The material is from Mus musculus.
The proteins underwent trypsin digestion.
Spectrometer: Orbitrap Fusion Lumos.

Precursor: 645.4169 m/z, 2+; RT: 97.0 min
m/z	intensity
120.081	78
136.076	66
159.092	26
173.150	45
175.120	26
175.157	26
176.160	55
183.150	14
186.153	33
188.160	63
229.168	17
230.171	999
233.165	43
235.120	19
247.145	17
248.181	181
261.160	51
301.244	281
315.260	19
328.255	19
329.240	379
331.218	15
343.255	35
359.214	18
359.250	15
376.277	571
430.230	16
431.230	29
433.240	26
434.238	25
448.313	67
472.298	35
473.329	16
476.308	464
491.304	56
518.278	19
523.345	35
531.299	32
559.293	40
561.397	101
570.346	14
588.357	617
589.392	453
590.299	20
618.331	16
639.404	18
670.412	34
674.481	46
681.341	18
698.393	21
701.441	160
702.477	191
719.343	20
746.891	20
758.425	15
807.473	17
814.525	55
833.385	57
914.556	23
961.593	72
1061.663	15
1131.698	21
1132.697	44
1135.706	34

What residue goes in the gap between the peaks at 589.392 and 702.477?
Observed difference: 113.085. Matching residue: leucine or isoleucine (L/I). Residue mass: 113.084.

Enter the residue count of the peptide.
Peptide length = 7 residues.

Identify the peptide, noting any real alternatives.
* (tmt)-VFLLPDK(tmt) [0.99]

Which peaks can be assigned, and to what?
{"F immonium": 120.081, "whole tag": 230.171, "internal-FL-CO": 233.165, "internal-FL": 261.160, "a1": 301.244, "b1": 329.240, "y1-NH3": 359.250, "y1": 376.277, "a2": 448.313, "y6-H2O++": 472.298, "b2": 476.308, "y2": 491.304, "a3": 561.397, "y3-H2O": 570.346, "y3": 588.357, "b3": 589.392, "a4": 674.481, "y4": 701.441, "b4": 702.477, "y5": 814.525, "b6": 914.556, "y6": 961.593}

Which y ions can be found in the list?
y1, y2, y3, y4, y5 and y6.

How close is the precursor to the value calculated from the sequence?
The calculated m/z is 645.4153, so the error is +2.5 ppm.

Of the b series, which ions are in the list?
b1, b2, b3, b4 and b6.